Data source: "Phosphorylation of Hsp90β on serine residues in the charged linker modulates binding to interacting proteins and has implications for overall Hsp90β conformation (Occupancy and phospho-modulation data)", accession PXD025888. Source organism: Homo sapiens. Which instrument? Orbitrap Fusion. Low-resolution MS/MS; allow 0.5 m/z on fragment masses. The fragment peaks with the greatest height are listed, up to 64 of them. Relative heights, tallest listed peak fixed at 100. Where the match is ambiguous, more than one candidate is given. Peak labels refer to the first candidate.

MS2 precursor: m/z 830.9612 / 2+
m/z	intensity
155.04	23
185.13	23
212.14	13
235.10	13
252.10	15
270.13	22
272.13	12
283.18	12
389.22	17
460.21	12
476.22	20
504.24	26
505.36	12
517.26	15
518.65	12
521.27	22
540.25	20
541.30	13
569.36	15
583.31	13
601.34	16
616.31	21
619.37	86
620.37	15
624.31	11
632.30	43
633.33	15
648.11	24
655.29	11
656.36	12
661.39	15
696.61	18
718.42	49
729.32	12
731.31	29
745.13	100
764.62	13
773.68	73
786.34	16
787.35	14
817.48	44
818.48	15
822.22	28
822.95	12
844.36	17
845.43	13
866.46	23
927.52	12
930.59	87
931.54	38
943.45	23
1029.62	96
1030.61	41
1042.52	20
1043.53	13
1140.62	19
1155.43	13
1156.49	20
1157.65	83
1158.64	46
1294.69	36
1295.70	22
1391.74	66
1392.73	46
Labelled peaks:
185.13,y1 +R(+10)
272.13,y2 +S
619.37,y5 +PLH
718.42,y6 +V
817.48,y7 +V
930.59,y8 +L
1029.62,y9 +V
1157.65,y10 +Q
1294.69,y11 +H
648.11,y11(2+)
1391.74,y12 +P
696.61,y12(2+)
745.13,y13(2+) +P
773.68,y14(2+) +G
270.13,b3 +DGP
504.24,b5 +PH
632.30,b6 +Q
731.31,b7 +V
844.36,b8 +L
943.45,b9 +V
1042.52,b10 +V
601.34,y5-H2O
1140.62,y10-NH3
764.62,y14-H2O(2+)
155.04,b2-H2O
252.10,b3-H2O
476.22,a5
822.22,precursor-H2O(2+)
505.36,b5+i
620.37,y5+i
633.33,b6+i
818.48,y7+i
931.54,y8+i
1030.61,y9+i
1043.53,b10+i
1158.64,y10+i
1295.70,y11+i
1392.73,y12+i
Peptide: DGPPHQVLVVPLHSR(+10) (almost certain, 99%)
Elemental formula: C68[13C]6H119N19[15N]4O20
Protein: Pre-rRNA-processing protein TSR1 homolog (TSR1, Q2NL82)
Residues: 79-93
Neutral mass: 1659.908 Da
Order not shown by the fragments: P11-H13